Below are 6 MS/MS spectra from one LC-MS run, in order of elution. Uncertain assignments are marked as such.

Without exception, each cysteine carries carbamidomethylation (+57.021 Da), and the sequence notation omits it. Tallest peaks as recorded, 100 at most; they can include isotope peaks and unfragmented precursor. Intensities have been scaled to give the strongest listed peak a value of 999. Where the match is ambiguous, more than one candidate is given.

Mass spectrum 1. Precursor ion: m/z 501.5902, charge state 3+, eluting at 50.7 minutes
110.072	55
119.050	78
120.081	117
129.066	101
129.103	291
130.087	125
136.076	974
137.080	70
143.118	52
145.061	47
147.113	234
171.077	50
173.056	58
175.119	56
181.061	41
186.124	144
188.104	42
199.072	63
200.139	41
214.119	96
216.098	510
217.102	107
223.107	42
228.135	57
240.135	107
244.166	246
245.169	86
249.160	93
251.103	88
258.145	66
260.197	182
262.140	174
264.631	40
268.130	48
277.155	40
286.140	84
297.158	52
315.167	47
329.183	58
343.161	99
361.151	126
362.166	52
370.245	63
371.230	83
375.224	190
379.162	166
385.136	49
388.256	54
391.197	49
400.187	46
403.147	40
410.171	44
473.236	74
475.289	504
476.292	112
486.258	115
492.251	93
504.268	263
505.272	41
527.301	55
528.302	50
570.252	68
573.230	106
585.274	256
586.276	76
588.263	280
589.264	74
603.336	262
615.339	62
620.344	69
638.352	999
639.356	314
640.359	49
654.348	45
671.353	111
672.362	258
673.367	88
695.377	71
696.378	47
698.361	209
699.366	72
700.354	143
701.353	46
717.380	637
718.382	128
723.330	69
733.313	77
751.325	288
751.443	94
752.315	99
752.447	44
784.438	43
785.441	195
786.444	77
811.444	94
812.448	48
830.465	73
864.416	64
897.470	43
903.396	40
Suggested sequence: GKESADYLYSQIK via the M+1 peak
How sure: 0.99
Other candidates: n/a
Assigned peaks: y5 638.352 | imm(Y) 136.076 | y4 475.289 | y5 iso1 639.356 | y1-H2O 129.103 | b7 751.325 | b6 588.263 | y1 147.113 | y2 260.197 | int YSQ 379.162 | b2 186.124 | int YSQ-H2O 361.151 | y1-NH3 130.087 | y4 iso1 476.292 | y6 751.443 | y3-NH3 371.230 | b7-H2O 733.313 | b6 iso1 589.264 | b5 473.236 | imm(Y) iso1 137.080 | y5-H2O 620.344 | a7 723.330 | b6-H2O 570.252 | b8 864.416 | y3-H2O 370.245 | int SQI 329.183 | y3 388.256 | b3-H2O 297.158 | y5 iso2 640.359 | b3 315.167 | y6 iso1 752.447 | y7-NH3 897.470 | int ESAD 403.147

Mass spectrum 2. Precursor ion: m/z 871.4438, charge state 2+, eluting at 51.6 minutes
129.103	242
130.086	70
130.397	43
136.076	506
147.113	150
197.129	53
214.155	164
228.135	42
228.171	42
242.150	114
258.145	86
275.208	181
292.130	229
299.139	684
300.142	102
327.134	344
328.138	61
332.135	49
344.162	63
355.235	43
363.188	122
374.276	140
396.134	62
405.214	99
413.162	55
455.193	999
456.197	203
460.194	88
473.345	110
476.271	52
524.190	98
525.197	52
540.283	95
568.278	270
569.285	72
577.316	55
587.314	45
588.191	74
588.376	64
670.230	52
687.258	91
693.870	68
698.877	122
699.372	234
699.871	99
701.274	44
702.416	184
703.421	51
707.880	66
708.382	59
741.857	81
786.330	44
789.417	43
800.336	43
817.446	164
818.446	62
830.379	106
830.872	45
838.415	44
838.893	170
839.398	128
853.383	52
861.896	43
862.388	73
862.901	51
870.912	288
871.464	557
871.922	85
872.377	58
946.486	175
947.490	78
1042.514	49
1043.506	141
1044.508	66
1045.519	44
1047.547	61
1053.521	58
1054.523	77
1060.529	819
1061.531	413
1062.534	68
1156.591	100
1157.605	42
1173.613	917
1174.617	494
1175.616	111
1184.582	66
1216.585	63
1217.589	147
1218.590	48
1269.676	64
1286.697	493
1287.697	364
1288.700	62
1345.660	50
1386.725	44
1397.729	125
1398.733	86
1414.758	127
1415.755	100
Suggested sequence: YYQIINEDNDVVKK via the M+1 peak
How sure: 0.99
Other candidates: n/a
Assigned peaks: b3 455.193 | y10 1173.613 | y9 1060.529 | a2 299.139 | imm(Y) 136.076 | y10 iso1 1174.617 | y11 1286.697 | y9 iso1 1061.531 | y11 iso1 1287.697 | b2 327.134 | b4 568.278 | y1-H2O 129.103 | y12-NH3^2 699.372 | int YQ 292.130 | b3 iso1 456.197 | y6 702.416 | y2 275.208 | y8 946.486 | int QI-CO 214.155 | y7 817.446 | y1 147.113 | y9-NH3 1043.506 | y3 374.276 | y12 1414.758 | y12-NH3 1397.729 | y12-H2O^2 698.877 | int QI 242.150 | y10 iso2 1175.616 | y4 473.345 | a2 iso1 300.142 | y10-NH3 1156.591 | y12 iso1 1415.755 | int YQI 405.214 | y12-NH3^2 iso1 699.871 | a4 540.283 | y12-NH3 iso1 1398.733 | y8 iso1 947.490 | b4 iso1 569.285 | y1-NH3 130.086 | y9 iso2 1062.534 | y9-NH3 iso1 1044.508 | y12^2 707.880 | y5 588.376 | y11-NH3 1269.676 | y11 iso2 1288.700 | y7 iso1 818.446 | b2 iso1 328.138 | y12^2 iso1 708.382 | y6 iso1 703.421 | y9-H2O 1042.514 | y10^2 587.314 | y9-NH3 iso2 1045.519 | int QII 355.235 | y13^2 789.417 | int VK 228.171 | int IN 228.135

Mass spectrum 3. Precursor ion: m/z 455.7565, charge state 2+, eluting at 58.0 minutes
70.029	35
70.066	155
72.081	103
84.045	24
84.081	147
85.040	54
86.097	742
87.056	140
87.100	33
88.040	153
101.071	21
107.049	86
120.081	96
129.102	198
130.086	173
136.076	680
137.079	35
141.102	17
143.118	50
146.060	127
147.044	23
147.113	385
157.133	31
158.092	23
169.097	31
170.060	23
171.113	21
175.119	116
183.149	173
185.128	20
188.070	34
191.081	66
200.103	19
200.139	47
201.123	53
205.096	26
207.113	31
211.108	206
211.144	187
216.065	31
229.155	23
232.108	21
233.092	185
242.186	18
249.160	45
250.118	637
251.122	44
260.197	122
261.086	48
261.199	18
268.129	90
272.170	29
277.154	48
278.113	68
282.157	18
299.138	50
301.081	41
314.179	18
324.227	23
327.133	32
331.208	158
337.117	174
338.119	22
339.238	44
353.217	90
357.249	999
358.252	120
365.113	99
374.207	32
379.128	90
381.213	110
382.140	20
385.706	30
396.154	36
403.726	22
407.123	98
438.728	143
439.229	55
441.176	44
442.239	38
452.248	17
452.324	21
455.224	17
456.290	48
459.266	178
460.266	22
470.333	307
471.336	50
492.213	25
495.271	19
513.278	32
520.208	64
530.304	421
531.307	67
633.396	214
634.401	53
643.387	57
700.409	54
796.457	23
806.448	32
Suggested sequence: LN[Ammonia-loss]GLAQGVR
How sure: 0.75
Other candidates: something unlisted, probability 0.25
Assigned peaks: imm(L/I) 86.097 | b3-H2O 250.118 | y5 530.304 | b2 211.108 | y4 459.266 | y3 331.208 | y1 175.119 | b4 381.213 | imm(V) 72.081 | b3 268.129 | a4 353.217 | y5 iso1 531.307 | y6 643.387 | y7 700.409 | b3-H2O iso1 251.122 | y4-NH3 442.239 | imm(L/I) iso1 87.100 | y5-NH3 513.278 | imm(Q-NH3) 84.045 | y1-NH3 158.092 | y4 iso1 460.266 | imm(Q) 101.071 | y3-NH3 314.179 | b5 452.248

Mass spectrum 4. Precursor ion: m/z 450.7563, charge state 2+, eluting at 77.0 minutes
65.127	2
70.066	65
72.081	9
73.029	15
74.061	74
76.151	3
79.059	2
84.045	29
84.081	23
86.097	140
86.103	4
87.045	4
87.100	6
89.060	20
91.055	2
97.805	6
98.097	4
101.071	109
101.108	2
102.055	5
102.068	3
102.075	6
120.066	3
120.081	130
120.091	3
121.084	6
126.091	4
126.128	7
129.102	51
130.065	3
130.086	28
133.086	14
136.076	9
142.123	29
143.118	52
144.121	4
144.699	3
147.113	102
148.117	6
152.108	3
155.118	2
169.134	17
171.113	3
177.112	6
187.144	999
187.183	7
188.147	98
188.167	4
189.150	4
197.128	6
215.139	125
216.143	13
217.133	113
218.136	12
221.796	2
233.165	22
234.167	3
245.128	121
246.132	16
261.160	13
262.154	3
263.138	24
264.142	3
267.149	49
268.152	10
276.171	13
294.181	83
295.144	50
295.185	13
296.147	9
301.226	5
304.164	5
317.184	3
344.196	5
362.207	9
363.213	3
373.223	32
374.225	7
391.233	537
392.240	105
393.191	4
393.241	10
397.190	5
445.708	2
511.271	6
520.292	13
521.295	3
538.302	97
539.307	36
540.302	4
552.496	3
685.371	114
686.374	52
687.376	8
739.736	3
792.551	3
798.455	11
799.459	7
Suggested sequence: TLFFPFK via the M+1 peak
How sure: 0.99
Other candidates: n/a
Assigned peaks: a2 187.144 | y3 391.233 | imm(L/I) 86.097 | imm(F) 120.081 | b2 215.139 | int FP 245.128 | y5 685.371 | int FP-CO 217.133 | y3 iso1 392.240 | y1 147.113 | a2 iso1 188.147 | y4 538.302 | y2 294.181 | a1 74.061 | imm(P) 70.066 | y5 iso1 686.374 | y1-H2O 129.102 | int FF 295.144 | int FF-CO 267.149 | y4 iso1 539.307 | y3-H2O 373.223 | y1-NH3 130.086 | imm(K-NH3) 84.081 | int LF-CO 233.165 | int FP iso1 246.132 | int LF 261.160 | y2 iso1 295.185 | y2-H2O 276.171 | b2 iso1 216.143 | y4-H2O 520.292 | int FP-CO iso1 218.136 | y6 798.455 | int FF-CO iso1 268.152 | y3 iso2 393.241 | int FF iso1 296.147 | b3 362.207 | y5 iso2 687.376 | y6 iso1 799.459 | y3-H2O iso1 374.225 | b2-H2O 197.128 | imm(F) iso1 121.084 | imm(L/I) iso1 87.100 | y1 iso1 148.117 | b3-H2O 344.196 | a2 iso2 189.150 | y4-H2O iso1 521.295 | b3 iso1 363.213 | int LF-CO iso1 234.167 | imm(K) 101.108

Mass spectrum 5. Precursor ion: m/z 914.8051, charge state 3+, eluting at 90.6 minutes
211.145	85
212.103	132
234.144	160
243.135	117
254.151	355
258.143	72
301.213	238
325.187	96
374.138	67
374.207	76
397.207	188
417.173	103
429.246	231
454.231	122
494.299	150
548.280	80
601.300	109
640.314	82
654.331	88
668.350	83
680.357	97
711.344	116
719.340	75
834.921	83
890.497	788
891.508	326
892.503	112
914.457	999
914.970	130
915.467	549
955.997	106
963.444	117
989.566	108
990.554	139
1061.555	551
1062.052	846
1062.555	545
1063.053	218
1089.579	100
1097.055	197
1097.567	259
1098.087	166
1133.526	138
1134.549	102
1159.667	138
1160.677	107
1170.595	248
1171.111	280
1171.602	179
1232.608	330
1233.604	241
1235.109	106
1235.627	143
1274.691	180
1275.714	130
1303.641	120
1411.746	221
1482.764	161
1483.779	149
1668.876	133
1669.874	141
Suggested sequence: GTIEFAPNLEWAHDGIVPLADLFSK via the M+2 peak
How sure: 0.99
Other candidates: n/a
Assigned peaks: y19^2 iso1 1062.052 | y8 890.497 | y19^2 1061.555 | y19^2 iso2 1062.555 | b3-H2O 254.151 | y8 iso1 891.508 | y21^2 1170.595 | y13 1411.746 | y19^2 iso3 1063.053 | y20^2 1097.055 | int PLAD 397.207 | y12 1274.691 | y14 1482.764 | y2 234.144 | y4 494.299 | y14 iso1 1483.779 | y15 iso1 1669.874 | y11 1159.667 | y15 1668.876 | int PN 212.103 | int PNLE 454.231 | int PNLEWA 711.344 | b6-H2O 601.300 | y9 989.566 | y11 iso1 1160.677 | y17^2 955.997 | y22^2 1235.109 | y6 680.357 | int PNL 325.187 | int PL 211.145 | y15^2 834.921 | b5 548.280

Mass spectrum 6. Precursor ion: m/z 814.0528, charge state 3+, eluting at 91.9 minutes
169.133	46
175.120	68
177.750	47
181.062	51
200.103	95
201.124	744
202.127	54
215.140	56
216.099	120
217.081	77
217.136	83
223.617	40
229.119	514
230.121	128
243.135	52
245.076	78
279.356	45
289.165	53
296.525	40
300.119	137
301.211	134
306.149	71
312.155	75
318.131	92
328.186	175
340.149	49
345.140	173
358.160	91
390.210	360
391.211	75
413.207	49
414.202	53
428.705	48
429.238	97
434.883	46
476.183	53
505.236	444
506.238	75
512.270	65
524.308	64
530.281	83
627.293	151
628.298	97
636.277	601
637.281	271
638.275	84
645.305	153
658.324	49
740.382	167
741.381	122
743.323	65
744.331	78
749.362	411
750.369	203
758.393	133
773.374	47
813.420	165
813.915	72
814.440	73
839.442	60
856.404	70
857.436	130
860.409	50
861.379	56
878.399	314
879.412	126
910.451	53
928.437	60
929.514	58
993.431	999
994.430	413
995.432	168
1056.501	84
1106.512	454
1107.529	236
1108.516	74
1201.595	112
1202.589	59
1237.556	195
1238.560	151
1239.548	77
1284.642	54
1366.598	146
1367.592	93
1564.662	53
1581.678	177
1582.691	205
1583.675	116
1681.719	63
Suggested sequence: DLVTDTIVSQEMIDELMDTNR via the M+2 peak
How sure: 0.98
Other candidates: n/a
Assigned peaks: y8 993.431 | a2 201.124 | y5 636.277 | b2 229.119 | y9 1106.512 | y4 505.236 | y8 iso1 994.430 | y6 749.362 | y3 390.210 | y7 878.399 | y5 iso1 637.281 | y13 iso1 1582.691 | y6 iso1 750.369 | y10 1237.556 | y13 1581.678 | b3 328.186 | int SQE 345.140 | y8 iso2 995.432 | b7-H2O 740.382 | b6 645.305 | b6-H2O 627.293 | y10 iso1 1238.560 | y11 1366.598 | int TDT-H2O 300.119 | b7 758.393 | b2 iso1 230.121 | b7-H2O iso1 741.381 | int SQ 216.099 | b11 1201.595 | b6-H2O iso1 628.298 | b4 429.238 | y11 iso1 1367.592 | int TDT 318.131 | int IDE 358.160 | int DE 245.076 | int TD 217.081 | y4 iso1 506.238 | y3 iso1 391.211 | y1 175.120 | b8-H2O 839.442 | b11 iso1 1202.589 | int TI 215.140 | y7-NH3 861.379 | a2 iso1 202.127 | y13-NH3 1564.662 | int SQEM 476.183 | y2 289.165 | int EL 243.135 | int IDE-H2O 340.149

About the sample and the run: The sample comes from Segatella baroniae B14. Prevotella bryantii B14 was grown anaerobically with or without monensin (ethanol vehicle control) and sampled over 72 h for label-free proteomics. The design compares monensin-treated and control cultures across time points, with triplicate cultures. Conditions of this sample: strain: B14; material: cells; medium: M2-B. Proteins were cut into peptides with trypsin. Tandem mass spectra were obtained on Q Exactive HF by means of HCD fragmentation.